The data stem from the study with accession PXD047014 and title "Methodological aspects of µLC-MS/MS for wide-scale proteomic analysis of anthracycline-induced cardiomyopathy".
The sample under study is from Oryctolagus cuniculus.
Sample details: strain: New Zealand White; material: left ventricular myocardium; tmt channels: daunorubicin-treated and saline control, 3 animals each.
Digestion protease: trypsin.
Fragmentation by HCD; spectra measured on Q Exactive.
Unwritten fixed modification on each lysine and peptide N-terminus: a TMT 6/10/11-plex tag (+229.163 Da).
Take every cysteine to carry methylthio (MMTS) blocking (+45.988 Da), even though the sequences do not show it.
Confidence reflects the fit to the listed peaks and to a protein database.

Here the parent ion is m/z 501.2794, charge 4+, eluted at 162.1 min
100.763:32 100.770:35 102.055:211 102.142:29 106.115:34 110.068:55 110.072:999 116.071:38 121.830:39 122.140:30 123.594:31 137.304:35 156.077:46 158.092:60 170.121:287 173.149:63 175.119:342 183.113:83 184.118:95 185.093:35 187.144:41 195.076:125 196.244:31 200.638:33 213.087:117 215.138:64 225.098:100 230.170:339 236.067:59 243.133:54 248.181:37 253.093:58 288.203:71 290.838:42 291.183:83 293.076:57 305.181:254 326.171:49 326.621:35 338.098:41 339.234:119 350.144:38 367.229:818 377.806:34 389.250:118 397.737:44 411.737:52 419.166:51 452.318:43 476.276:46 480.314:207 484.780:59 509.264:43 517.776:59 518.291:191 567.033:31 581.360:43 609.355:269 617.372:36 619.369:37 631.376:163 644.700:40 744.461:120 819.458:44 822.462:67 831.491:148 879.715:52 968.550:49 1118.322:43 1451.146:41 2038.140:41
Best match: HLEVNPDHSIIETLR (99%)
PTMs: only the fixed ones | Monoisotopic mass: 2001.0846 Da | Intensity explained: 73% | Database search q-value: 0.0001 | Measured neutral mass: 2001.088 Da | Residues whose order the peaks leave open: V4-N5, P6-D7
Labelled peaks: H immonium at 110.072, b1 at 367.229, y1 at 175.119, tag ion at 230.170, b3 at 609.355, b3²⁺ at 305.181, E immonium at 102.055, b2 at 480.314, y4 at 518.291, y5 at 631.376, y7 at 831.491, y6 at 744.461, a1 at 339.234, y3 at 389.250, PD internal at 213.087, HS internal at 225.098, b1²⁺ at 184.118, y2 at 288.203, b5 at 822.462, TL internal at 215.138, y1-NH3 at 158.092, y8²⁺ at 484.780, b7²⁺ at 517.776, DH internal at 253.093, LE internal at 243.133, b5²⁺ at 411.737, y8 at 968.550, a3 at 581.360, a2 at 452.318, b7-NH3²⁺ at 509.264, TL-CO internal at 187.144, PDH internal at 350.144, PD-CO internal at 185.093